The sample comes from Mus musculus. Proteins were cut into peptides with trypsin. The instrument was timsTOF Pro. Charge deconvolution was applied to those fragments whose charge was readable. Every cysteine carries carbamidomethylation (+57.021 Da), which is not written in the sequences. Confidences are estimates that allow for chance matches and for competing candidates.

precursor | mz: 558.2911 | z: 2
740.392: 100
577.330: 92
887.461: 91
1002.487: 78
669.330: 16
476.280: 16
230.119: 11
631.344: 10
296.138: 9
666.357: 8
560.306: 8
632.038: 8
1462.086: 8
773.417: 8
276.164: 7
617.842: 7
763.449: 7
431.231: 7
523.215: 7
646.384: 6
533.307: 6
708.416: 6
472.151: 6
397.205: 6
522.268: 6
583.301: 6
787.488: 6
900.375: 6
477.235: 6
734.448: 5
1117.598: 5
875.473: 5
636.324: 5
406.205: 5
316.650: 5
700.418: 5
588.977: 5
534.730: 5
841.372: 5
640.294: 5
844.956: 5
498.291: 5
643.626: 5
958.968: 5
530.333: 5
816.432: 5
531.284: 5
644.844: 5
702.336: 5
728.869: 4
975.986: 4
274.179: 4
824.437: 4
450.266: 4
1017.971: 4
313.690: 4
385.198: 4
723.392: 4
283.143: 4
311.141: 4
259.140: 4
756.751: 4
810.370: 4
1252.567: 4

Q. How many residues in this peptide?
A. 9 residues long.

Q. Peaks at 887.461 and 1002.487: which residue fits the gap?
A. The gap comes to 115.026. The residue that fits is aspartate (D), residue mass 115.027.

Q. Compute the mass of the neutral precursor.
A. M = (m/z − 1.00728) × 2 = 1114.568 Da.

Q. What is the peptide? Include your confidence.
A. IDFYTSITR - 0.99

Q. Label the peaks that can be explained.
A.
y6	740.39
y5	577.33
y7	887.46
y8	1002.49
y4	476.28
y5-NH3	560.31
y2	276.16
b5	640.29
y2-NH3	259.14

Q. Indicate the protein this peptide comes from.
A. Heat shock 70 kDa protein 1-like (Hspa1l, P16627), residues 293 to 301 (not unique: other genes encoding it, 8).

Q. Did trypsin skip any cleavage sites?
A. No missed sites.

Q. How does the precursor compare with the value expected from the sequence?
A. Expected m/z 558.2902; deviation +1.6 ppm.

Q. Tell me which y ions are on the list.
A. y2, y4, y5, y6, y7 and y8.